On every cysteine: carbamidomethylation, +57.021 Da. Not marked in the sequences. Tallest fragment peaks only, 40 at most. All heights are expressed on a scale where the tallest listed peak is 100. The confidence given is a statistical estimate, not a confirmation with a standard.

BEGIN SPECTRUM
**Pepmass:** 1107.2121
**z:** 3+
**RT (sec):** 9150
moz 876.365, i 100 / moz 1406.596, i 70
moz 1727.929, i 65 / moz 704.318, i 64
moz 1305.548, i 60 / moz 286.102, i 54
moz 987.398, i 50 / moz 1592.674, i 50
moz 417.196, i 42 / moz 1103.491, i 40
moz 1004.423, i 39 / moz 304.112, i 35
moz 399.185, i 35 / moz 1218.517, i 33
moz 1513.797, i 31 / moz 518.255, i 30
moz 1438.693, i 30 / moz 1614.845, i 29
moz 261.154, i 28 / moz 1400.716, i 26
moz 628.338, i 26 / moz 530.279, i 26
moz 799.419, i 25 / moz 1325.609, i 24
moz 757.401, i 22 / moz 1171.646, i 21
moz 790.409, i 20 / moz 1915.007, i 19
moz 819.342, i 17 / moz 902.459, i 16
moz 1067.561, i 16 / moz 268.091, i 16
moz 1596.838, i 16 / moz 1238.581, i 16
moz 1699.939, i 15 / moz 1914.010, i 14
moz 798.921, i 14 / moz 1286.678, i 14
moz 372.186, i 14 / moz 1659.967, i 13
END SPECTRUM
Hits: {"DSTLIMQLLRDNLTLWTSDVQGDGEEQNK": "99%"}
Modifications: none; Theoretical neutral mass: 3318.6038 Da; Mass error: +3.2 ppm; Bond coverage: 20 of 28; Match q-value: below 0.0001; From protein: 14-3-3 protein epsilon (LOC115593449, A0A671W001); Residues: 217-245; Taxon: Sparus aurata; Order not shown by the fragments: D1-T3, M6-L8, L9-R10, G24-E25, E26-Q27, N28-K29
Fragment assignments: 261.154 is y2, 286.102 is b3-H2O, 304.112 is b3, 372.186 is y3-NH3, 399.185 is b4-H2O, 417.196 is b4, 518.255 is y4, 530.279 is b5, 704.318 is y6, 757.401 is b13++, 798.921 is b14-H2O++, 799.419 is b14-NH3++, 819.342 is y7, 876.365 is y8, 902.459 is b8, 987.398 is y9-NH3, 1004.423 is y9, 1103.491 is y10, 1171.646 is b10, 1218.517 is y11, 1286.678 is b11, 1305.548 is y12, 1400.716 is b12, 1406.596 is y13, 1513.797 is b13, 1592.674 is y14, 1596.838 is b14-H2O, 1614.845 is b14, 1699.939 is a15, 1727.929 is b15, 1914.010 is b16, 1915.007 is b16 isotope
Likely co-fragmented peptide: DLYANTVLSGGTTMYPGIADR, 2+, precursor 1108.04. Ions: 628.338 is y6, 1238.581 is y12, 1325.609 is y13, 1438.693 is y14

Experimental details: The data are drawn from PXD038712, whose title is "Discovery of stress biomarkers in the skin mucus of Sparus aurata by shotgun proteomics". This sample is of Sparus aurata origin. Experimental condition: material: skin mucus; treatment: hypoxia. The proteins were cleaved with trypsin. Measured on Q Exactive.